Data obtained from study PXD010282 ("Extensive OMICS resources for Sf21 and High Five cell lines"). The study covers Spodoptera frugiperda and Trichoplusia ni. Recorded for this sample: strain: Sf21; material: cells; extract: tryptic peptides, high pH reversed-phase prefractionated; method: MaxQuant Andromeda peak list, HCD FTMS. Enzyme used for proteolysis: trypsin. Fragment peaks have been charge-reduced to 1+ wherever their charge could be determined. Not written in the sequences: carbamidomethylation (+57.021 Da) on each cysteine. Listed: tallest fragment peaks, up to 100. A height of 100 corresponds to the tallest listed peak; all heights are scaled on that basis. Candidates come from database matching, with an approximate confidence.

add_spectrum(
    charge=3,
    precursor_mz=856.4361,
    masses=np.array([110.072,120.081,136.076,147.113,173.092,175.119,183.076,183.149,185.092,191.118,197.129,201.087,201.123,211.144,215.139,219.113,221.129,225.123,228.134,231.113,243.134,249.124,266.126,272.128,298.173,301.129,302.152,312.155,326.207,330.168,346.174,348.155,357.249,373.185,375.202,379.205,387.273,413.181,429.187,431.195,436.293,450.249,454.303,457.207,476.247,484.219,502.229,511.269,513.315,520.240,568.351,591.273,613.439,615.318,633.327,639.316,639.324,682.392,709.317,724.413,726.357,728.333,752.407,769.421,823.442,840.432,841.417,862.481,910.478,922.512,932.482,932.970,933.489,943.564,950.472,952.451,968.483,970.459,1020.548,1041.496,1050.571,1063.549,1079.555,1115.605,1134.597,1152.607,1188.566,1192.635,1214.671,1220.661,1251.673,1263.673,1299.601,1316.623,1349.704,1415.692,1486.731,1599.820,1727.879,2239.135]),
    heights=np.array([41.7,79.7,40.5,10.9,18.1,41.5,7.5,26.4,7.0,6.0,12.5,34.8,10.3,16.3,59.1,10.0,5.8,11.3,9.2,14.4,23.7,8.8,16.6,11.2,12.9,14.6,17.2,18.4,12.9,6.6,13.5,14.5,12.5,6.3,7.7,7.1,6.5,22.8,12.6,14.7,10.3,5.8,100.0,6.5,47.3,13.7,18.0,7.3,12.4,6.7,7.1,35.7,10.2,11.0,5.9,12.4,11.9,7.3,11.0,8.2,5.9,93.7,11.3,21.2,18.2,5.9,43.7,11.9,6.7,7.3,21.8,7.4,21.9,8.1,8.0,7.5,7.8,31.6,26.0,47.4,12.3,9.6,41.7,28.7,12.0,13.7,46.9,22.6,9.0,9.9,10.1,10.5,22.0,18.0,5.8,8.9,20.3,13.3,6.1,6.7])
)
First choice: ELSPIYHQIAVQFAELHDTAER (prob. 99%)
Elemental formula: C115H175N31O36; Theoretical neutral mass: 2566.2816 Da; Explained intensity: 60%; Cleavages seen: 17 of 21; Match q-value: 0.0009; Protein match: Acetyl-CoA carboxylase isoform X1 (LOC118280471, A0A9R0E1S2); Protein's organism: Spodoptera frugiperda; Order not shown by the fragments: E1-L2, P4-Y6, A20-E21
Peak identities: y1 175.12, y3 375.20, y4 476.25, y5 591.27, y6 728.33, y7 841.42, y8 970.46, y9 1041.50, y10 1188.57, y11 1316.62, y12 1415.69, y13 1486.73, y14 1599.82, y15 1727.88, y16^2 932.97, b2 243.13, b3 330.17, b7 840.43, b8 968.48, b10 1152.61, b11 1251.67, y8-18 952.45, y11-17 1299.60, b2-18 225.12, b3-18 312.16, b8-18 950.47, b9-18 1063.55, b10-18 1134.60, a2 215.14, int(TA) 173.09, int(AE-18) 183.08, int(PI-28) 183.15, int(SP) 185.09, int(FA-28) 191.12, int(AE) 201.09, int(LS) 201.12, int(PI) 211.14, int(FA) 219.11, int(VQ) 228.13, int(HQ) 266.13, int(YH) 301.13, int(FAE) 348.16, int(YHQ) 429.19, int(HQIA) 450.25, int(PIYH) 511.27, int(PIYHQ) 639.32, int(PIYHQI) 752.41, immonium H 110.07, immonium F 120.08, immonium Y 136.08